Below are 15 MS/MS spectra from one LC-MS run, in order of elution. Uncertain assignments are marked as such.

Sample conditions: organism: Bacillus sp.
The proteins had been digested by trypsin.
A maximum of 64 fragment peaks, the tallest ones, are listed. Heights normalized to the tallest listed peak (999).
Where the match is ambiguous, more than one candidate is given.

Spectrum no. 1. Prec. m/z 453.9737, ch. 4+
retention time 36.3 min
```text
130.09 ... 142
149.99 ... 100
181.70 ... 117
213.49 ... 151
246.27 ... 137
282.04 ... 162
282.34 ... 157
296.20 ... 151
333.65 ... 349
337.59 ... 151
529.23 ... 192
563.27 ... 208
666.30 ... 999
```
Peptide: QREDHIAGEITSAEEK
Match confidence: possible, 60%
Neutral mass: 1811.866 Da
Peak annotations: 130.09 y1-NH3 | 333.65 b5(2+) | 529.23 b4 | 563.27 y5 | 666.30 b5

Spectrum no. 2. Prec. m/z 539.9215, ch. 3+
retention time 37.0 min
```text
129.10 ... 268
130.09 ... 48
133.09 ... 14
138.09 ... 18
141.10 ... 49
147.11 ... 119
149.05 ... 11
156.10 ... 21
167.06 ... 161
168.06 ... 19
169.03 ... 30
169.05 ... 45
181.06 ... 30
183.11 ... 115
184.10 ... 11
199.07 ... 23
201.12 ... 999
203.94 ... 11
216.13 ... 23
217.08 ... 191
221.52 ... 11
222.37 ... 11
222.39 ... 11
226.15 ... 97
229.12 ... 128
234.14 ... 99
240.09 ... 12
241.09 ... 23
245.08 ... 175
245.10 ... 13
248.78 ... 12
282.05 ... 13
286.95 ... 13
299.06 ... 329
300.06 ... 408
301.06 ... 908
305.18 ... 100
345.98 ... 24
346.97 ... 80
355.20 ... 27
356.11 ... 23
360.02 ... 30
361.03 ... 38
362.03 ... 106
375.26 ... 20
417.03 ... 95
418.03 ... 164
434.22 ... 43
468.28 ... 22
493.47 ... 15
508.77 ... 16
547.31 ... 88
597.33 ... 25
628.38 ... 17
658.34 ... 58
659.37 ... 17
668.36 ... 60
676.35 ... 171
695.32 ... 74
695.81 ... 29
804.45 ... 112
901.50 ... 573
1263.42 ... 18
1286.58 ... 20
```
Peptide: DLDEEDPKEIEASK
Match confidence: confident, 99%
PTMs: none
Calculated monoisotopic mass: 1616.7417 Da
Cleavages seen: 10 of 13
Neutral mass: 1616.743 Da
Peak annotations: 129.10 y1-H2O | 130.09 y1-NH3 | 147.11 y1 | 201.12 a2 | 216.13 y2-H2O | 217.08 internal DE-CO | 226.15 internal PK | 229.12 b2 | 234.14 y2 | 245.08 internal DE | 305.18 y3 | 355.20 internal PKE | 434.22 y4 | 468.28 internal PKEI | 508.77 y9(2+) | 547.31 y5 | 597.33 internal PKEIE | 658.34 y6-H2O | 668.36 internal PKEIEA | 676.35 y6 | 695.32 y12(2+) | 804.45 y7 | 901.50 y8

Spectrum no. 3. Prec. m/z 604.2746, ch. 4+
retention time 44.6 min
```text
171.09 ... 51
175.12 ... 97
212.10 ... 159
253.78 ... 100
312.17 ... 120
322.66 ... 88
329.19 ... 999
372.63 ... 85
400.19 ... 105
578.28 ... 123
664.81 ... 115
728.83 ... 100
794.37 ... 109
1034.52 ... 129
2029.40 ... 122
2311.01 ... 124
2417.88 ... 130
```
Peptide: DQRFPNAEEGDGRSFYTDGPR
Match confidence: probable, 90%
PTMs: none
Calculated monoisotopic mass: 2413.0683 Da
Cleavages seen: 6 of 20
Neutral mass: 2413.069 Da
Peak annotations: 175.12 y1 | 212.10 internal PN | 312.17 y3-NH3 | 322.66 b5(2+) | 329.19 y3 | 400.19 b3 | 578.28 y10(2+) | 728.83 y13(2+)

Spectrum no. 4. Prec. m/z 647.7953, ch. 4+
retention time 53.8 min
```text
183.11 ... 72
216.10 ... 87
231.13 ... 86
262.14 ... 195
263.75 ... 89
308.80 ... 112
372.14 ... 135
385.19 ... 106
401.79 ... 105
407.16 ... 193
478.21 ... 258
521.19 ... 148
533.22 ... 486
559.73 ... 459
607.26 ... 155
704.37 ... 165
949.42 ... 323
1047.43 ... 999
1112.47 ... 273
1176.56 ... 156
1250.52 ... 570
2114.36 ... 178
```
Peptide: HDHMINTESANIIYNEVETDDK
Match confidence: probable, 90%
PTMs: none
Calculated monoisotopic mass: 2587.1497 Da
Cleavages seen: 8 of 21
Neutral mass: 2587.152 Da
Peak annotations: 216.10 internal NT | 262.14 y2 | 372.14 b3-H2O | 407.16 internal YNE | 478.21 y4 | 521.19 b4 | 533.22 b9(2+) | 559.73 b10-H2O(2+) | 607.26 y5 | 949.42 y8 | 1047.43 b9-H2O | 1112.47 y9 | 1250.52 b11

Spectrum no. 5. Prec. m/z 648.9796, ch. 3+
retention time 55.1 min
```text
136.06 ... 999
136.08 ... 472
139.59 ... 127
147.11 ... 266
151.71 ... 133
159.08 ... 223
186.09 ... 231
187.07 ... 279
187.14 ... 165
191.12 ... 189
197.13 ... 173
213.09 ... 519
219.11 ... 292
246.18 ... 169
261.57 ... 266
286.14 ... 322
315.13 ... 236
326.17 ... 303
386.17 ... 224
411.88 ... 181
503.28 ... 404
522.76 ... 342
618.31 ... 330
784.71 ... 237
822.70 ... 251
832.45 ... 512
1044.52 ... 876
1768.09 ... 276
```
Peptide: GEVVNEAAMPDLTDDQLK
Match confidence: probable, 90%
PTMs: none
Calculated monoisotopic mass: 1943.9146 Da
Cleavages seen: 7 of 17
Neutral mass: 1943.917 Da
Peak annotations: 147.11 y1 | 159.08 a2 | 187.07 b2 | 286.14 b3 | 315.13 internal NEA | 326.17 internal PDL | 386.17 internal NEAA | 503.28 y4 | 522.76 y9(2+) | 618.31 y5 | 832.45 y7 | 1044.52 y9

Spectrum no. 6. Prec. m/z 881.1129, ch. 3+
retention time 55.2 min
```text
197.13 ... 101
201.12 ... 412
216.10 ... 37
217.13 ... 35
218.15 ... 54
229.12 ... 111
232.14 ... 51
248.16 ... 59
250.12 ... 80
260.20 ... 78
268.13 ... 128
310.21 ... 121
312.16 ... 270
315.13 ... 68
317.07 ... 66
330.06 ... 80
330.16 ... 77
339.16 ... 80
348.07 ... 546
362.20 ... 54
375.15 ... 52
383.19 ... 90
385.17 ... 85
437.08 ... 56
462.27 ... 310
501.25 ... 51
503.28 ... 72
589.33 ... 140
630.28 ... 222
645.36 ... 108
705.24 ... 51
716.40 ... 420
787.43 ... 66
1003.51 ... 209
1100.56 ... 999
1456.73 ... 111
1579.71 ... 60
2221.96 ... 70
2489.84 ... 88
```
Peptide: DITASPVLSETAPTSAPSEAAAANEIK
Match confidence: probable, 90%
PTMs: none
Calculated monoisotopic mass: 2640.3130 Da
Cleavages seen: 10 of 26
Neutral mass: 2640.317 Da
Peak annotations: 197.13 internal PV | 201.12 a2 | 229.12 b2 | 260.20 y2 | 310.21 internal PVL | 312.16 b3-H2O | 315.13 internal ANE | 330.16 b3 | 383.19 b4-H2O | 385.17 internal APSE | 503.28 y4 | 645.36 y6 | 716.40 y7 | 787.43 y8 | 1003.51 y10 | 1100.56 y11 | 1456.73 y15

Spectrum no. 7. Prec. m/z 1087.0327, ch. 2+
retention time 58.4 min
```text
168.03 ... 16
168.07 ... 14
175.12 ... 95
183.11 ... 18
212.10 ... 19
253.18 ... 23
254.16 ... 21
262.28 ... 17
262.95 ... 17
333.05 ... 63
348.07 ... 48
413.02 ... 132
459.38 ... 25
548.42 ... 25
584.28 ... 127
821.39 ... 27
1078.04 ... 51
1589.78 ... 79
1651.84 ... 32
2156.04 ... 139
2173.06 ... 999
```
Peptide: RPNTDELGLEQVGIEMTDR
Match confidence: probable, 90%
PTMs: none
Calculated monoisotopic mass: 2172.0481 Da
Cleavages seen: 5 of 18
Neutral mass: 2172.051 Da
Peak annotations: 175.12 y1 | 254.16 b2 | 584.28 b5 | 821.39 y7 | 1078.04 prec-H2O(2+) | 1589.78 y14 | 1651.84 b15 | 2173.06 prec

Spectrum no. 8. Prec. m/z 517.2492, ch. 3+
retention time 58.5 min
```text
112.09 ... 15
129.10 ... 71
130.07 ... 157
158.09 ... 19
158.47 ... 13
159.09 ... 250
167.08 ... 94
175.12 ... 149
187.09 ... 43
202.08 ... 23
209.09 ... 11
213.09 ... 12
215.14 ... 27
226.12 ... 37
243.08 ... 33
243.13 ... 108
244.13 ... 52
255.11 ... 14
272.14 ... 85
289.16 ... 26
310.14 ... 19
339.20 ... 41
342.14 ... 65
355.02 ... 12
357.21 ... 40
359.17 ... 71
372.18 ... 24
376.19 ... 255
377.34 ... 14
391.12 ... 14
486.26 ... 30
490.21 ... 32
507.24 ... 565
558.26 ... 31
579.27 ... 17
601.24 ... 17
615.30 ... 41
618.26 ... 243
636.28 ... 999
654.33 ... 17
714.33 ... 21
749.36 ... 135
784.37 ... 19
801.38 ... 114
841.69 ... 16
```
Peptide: DKLEEWIEMSNR
Match confidence: confident, 99%
PTMs: none
Calculated monoisotopic mass: 1548.7242 Da
Cleavages seen: 10 of 11
Neutral mass: 1548.726 Da
Peak annotations: 112.09 immonium R-NH3 | 158.09 y1-NH3 | 159.09 immonium W | 175.12 y1 | 202.08 internal SN | 215.14 internal LE-CO | 226.12 b2-H2O | 243.13 internal LE | 244.13 b2 | 272.14 y2-NH3 | 289.16 y2 | 339.20 b3-H2O | 357.21 b3 | 359.17 y3-NH3 | 372.18 internal LEE | 376.19 y3 | 486.26 b4 | 490.21 y4-NH3 | 507.24 y4 | 615.30 b5 | 618.26 y5-H2O | 636.28 y5 | 749.36 y6 | 801.38 b6

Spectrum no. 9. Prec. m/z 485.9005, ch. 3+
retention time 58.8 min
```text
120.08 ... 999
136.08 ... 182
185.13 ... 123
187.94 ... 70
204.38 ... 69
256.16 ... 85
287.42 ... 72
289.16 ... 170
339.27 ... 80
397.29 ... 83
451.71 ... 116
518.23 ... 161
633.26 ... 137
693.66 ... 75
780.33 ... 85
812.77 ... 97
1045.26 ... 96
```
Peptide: GSYAIALFDNDNR
Match confidence: probable, 90%
PTMs: none
Calculated monoisotopic mass: 1454.6790 Da
Cleavages seen: 4 of 12
Neutral mass: 1454.680 Da
Peak annotations: 120.08 immonium F | 136.08 immonium Y | 185.13 internal AI | 256.16 internal AIA | 289.16 y2 | 518.23 y4 | 633.26 y5 | 780.33 y6

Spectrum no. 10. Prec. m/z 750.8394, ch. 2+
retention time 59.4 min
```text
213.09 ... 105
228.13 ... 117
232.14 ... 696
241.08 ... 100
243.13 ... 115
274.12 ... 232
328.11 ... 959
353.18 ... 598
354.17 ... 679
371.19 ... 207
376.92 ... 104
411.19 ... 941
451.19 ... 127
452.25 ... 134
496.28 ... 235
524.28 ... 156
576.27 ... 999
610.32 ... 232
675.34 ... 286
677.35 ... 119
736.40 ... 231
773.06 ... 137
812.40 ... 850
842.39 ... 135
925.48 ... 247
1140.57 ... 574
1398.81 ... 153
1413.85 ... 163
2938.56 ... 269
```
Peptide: (pyro)-QELGIEDETVGQEA
Match confidence: probable, 90%
PTMs: cyclisation to pyroglutamate on the N-terminus
Calculated monoisotopic mass: 1499.6627 Da
Cleavages seen: 4 of 13
Neutral mass: 1499.664 Da
Peak annotations: 213.09 a2 | 241.08 b2 | 354.17 b3 | 411.19 b4 | 496.28 a5 | 524.28 b5
Probable second peptide in the scan: EIQVVSAIPDDFTDNSQGSAIHVTQDGR [z=4] - 232.14 y2 | 243.13 b2 | 371.19 b3 | 576.27 y5 | 675.34 y6 | 812.40 y7 | 925.48 y8 | 1140.57 y11

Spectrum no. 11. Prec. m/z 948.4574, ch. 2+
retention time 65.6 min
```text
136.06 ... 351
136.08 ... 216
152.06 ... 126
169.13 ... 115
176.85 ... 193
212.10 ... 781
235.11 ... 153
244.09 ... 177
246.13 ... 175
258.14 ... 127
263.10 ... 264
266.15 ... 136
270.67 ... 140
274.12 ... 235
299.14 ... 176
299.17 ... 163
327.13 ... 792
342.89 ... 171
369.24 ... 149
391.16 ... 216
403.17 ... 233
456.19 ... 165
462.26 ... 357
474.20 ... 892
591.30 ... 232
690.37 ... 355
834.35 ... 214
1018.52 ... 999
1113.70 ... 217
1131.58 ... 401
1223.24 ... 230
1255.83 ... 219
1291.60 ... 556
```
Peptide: FDQTIC(cam)LEQAVESVEK
Match confidence: confident, 99%
PTMs: carbamidomethylation on C6
Calculated monoisotopic mass: 1894.8982 Da
Cleavages seen: 8 of 15
Neutral mass: 1894.900 Da
Peak annotations: 235.11 a2 | 244.09 internal DQ | 246.13 internal IC(cam)-CO | 258.14 y2-H2O | 263.10 b2 | 274.12 internal IC(cam) | 299.17 internal QAV | 391.16 b3 | 462.26 y4 | 474.20 b4-H2O | 591.30 y5 | 690.37 y6 | 1018.52 y9 | 1131.58 y10 | 1291.60 y11

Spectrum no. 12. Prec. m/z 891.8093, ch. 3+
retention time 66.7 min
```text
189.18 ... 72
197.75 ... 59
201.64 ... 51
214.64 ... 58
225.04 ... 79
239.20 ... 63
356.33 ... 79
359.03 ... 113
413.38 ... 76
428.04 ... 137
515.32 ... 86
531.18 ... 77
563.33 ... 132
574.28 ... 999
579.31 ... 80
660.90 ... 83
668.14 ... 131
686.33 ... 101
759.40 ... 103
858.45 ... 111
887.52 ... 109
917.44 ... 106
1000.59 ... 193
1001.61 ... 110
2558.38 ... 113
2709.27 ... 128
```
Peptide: AILHQPQVLILDESLSNIDPDNTK
Match confidence: possible, 60%
Neutral mass: 2672.406 Da
Peak annotations: 563.33 b5 | 574.28 y5 | 887.52 b8 | 1000.59 b9

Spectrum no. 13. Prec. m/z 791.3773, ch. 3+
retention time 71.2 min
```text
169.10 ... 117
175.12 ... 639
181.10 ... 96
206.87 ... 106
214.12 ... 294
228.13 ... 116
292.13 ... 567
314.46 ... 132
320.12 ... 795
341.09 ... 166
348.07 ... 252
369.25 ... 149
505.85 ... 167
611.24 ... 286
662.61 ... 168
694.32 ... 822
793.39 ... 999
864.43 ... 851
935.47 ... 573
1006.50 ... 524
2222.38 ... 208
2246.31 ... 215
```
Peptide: DGFYQIVNVQSDAAAVQEFDR
Match confidence: probable, 90%
PTMs: none
Calculated monoisotopic mass: 2371.1081 Da
Cleavages seen: 8 of 20
Neutral mass: 2371.110 Da
Peak annotations: 175.12 y1 | 214.12 internal VN | 228.13 internal VQ | 292.13 a3 | 320.12 b3 | 611.24 b5 | 694.32 y5 | 793.39 y6 | 864.43 y7 | 935.47 y8 | 1006.50 y9

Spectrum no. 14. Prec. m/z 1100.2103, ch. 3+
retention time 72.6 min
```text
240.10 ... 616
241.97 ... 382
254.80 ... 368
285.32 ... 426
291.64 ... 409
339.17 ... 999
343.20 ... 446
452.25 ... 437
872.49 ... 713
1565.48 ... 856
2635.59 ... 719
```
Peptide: (pyro)-QQVLQLLGSNETGSSAAGTNSNANTPTLDSLAR
Match confidence: possible, 60%
Neutral mass: 3297.609 Da
Peak annotations: 240.10 b2 | 339.17 b3 | 452.25 b4 | 872.49 y8

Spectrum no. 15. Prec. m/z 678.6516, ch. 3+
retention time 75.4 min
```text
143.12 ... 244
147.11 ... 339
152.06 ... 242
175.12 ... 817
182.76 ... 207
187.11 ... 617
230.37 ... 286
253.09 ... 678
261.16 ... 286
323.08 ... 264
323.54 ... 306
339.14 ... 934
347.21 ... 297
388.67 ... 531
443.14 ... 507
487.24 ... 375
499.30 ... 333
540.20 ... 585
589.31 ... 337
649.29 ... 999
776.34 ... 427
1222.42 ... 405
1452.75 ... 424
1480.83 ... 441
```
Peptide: DHTADHVITAFIEM(ox)FDR
Match confidence: probable, 90%
PTMs: oxidation on M14
Calculated monoisotopic mass: 2032.9313 Da
Cleavages seen: 5 of 16
Neutral mass: 2032.933 Da
Peak annotations: 175.12 y1 | 253.09 b2 | 339.14 b6(2+) | 388.67 b7(2+) | 540.20 b5 | 649.29 y5-CH4SO